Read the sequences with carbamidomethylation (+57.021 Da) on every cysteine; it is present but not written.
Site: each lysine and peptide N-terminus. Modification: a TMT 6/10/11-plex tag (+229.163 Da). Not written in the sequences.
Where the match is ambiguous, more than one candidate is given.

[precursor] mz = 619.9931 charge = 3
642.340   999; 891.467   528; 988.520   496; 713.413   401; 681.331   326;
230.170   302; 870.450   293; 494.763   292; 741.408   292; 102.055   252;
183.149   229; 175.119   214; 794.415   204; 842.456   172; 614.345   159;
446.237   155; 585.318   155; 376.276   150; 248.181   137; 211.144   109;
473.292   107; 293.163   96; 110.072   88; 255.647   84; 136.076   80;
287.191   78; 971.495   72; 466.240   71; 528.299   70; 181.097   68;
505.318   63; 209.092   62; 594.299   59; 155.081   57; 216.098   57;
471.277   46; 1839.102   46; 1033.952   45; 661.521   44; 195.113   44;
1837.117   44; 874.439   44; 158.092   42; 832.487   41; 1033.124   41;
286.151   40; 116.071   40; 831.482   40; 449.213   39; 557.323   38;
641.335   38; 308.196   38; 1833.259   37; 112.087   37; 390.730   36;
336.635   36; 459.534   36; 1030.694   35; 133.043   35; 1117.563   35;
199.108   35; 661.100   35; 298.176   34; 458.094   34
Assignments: 102.055 imm. E, 112.087 imm. R-NH3, 136.076 imm. Y, 158.092 y1-NH3, 175.119 y1, 183.149 internal PL-CO, 195.113 internal PP, 211.144 internal PL, 216.098 internal SQ, 230.170 tag ion, 286.151 y2-NH3, 287.191 b1, 298.176 internal PLS, 308.196 internal PPL, 446.237 y7²⁺, 449.213 y3-NH3, 466.240 y3, 471.277 b3, 494.763 y8²⁺, 528.299 b4, 557.323 a5, 585.318 b5, 594.299 y4, 614.345 a6, 642.340 b6, 681.331 y5, 713.413 a7, 741.408 b7, 794.415 y6, 842.456 a8, 870.450 b8, 874.439 y7-NH3, 891.467 y7, 971.495 y8-NH3, 988.520 y8, 1117.563 y9
Leading candidate: GPSGGGVEPPLSQYQR - firm
Monoisotopic mass: 1856.9584 Da | Mass error: -0.5 ppm | Observed mass: 1856.957 Da

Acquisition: The sample was prepared from Mus musculus. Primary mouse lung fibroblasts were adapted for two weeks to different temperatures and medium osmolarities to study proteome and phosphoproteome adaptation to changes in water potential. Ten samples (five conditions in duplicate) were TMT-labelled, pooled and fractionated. Conditions of this sample: material: primary lung fibroblasts; tmt channels: control, hypoosmotic, hyperosmotic, low temperature, high temperature (duplicates) mixed in one run. Digestion protease: trypsin. Acquired on Q Exactive with HCD.